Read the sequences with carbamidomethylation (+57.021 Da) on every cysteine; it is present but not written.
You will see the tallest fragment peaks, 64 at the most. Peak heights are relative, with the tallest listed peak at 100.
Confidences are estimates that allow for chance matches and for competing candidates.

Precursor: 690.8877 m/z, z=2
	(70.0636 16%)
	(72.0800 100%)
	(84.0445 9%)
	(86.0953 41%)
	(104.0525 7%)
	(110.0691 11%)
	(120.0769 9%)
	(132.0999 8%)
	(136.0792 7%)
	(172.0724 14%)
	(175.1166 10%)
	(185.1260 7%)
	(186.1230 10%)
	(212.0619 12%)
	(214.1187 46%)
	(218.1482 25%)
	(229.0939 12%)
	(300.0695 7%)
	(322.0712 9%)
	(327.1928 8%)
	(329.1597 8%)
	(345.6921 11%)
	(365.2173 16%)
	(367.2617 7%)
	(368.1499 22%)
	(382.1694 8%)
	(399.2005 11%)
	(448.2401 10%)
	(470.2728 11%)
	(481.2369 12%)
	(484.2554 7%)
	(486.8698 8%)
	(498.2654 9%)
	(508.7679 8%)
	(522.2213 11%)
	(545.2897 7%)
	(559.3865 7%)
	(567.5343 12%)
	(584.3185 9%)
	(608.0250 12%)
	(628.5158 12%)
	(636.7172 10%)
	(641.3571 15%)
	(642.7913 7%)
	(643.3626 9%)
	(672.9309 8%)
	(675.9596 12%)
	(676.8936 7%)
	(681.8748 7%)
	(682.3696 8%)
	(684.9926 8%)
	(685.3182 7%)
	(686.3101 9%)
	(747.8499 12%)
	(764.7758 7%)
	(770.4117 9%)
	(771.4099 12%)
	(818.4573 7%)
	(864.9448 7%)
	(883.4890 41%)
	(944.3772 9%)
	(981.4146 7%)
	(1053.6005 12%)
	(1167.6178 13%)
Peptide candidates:
- VNNGILEYIFAK [0.90]
Modified residues: none
Precursor mass error: +11.5 ppm
Measured neutral mass: 1379.761 Da
Order taken from the database: V1-N2, G4-I5, Y8-I9, A11-K12
Annotated peaks:
m/z 218.1482: y2 +AK
m/z 365.2173: y3 +F
m/z 641.3571: y5 +YI
m/z 770.4117: y6 +E
m/z 883.4890: y7 +L
m/z 1053.6005: y9 +GI
m/z 1167.6178: y10 +N
m/z 584.3185: y10^2+
m/z 214.1187: b2 +VN
m/z 498.2654: b5 +NGI
m/z 368.1499: b4-17
m/z 481.2369: b5-17
m/z 186.1230: a2
m/z 470.2728: a5
m/z 681.8748: prec-18^2+
m/z 682.3696: prec-17^2+
m/z 172.0724: int NG
m/z 229.0939: int NN
m/z 399.2005: int NNGI
m/z 72.0800: imm(V)
m/z 84.0445: imm(E-18)
m/z 86.0953: imm(L/I)

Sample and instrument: Source species: Haloferax mediterranei ATCC 33500. The digestion used trypsin. MS2 fragmentation method: CID.